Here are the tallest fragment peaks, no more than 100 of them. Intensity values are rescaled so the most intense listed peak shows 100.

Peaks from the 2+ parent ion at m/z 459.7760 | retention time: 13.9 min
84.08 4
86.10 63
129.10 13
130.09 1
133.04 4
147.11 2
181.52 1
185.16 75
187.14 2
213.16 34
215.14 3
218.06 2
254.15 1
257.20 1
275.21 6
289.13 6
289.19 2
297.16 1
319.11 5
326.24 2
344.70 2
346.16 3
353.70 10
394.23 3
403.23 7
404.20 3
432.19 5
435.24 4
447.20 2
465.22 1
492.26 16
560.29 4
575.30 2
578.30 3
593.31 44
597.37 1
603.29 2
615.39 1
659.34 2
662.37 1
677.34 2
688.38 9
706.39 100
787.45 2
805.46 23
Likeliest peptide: IVLTGC[Carbamidomethyl]KK
Confidence: very high
Modifications: carbamidomethylation on C6
Elemental formula: C40H75N11O11S
Calculated mass: 917.5368 Da
Error: +0.7 ppm
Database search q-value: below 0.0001
Source protein: Rhoptry neck protein RON5 (RON5, S8ERS3)
Position in protein: 1142-1149
Residues the ladder does not order: none
Fragment matches:
  84.08 immonium K-NH3
  86.10 immonium L/I
  129.10 y(1)-H2O
  130.09 y(1)-NH3
  133.04 immonium C(cam)
  147.11 y(1)
  185.16 a(2)
  187.14 int LT-CO
  213.16 b(2)
  215.14 int LT
  218.06 int GC[Carbamidomethyl]
  257.20 y(2)-H2O
  275.21 y(2)
  289.13 int C[Carbamidomethyl]K
  297.16 y(5)^2
  319.11 int TGC[Carbamidomethyl]
  326.24 b(3)
  344.70 y(6)-H2O^2
  346.16 int GC[Carbamidomethyl]K
  353.70 y(6)^2
  394.23 y(7)-H2O^2
  403.23 y(7)^2
  432.19 int LTGC[Carbamidomethyl]
  435.24 y(3)
  447.20 int TGC[Carbamidomethyl]K
  492.26 y(4)
  575.30 y(5)-H2O
  593.31 y(5)
  688.38 y(6)-H2O
  706.39 y(6)
  787.45 y(7)-H2O
  805.46 y(7)

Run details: Sample organism: Toxoplasma gondii ME49. Sample conditions: strain: ME49; extract: in-gel tryptic digest. The sample was digested using trypsin. Note that the instrument was Orbitrap Eclipse.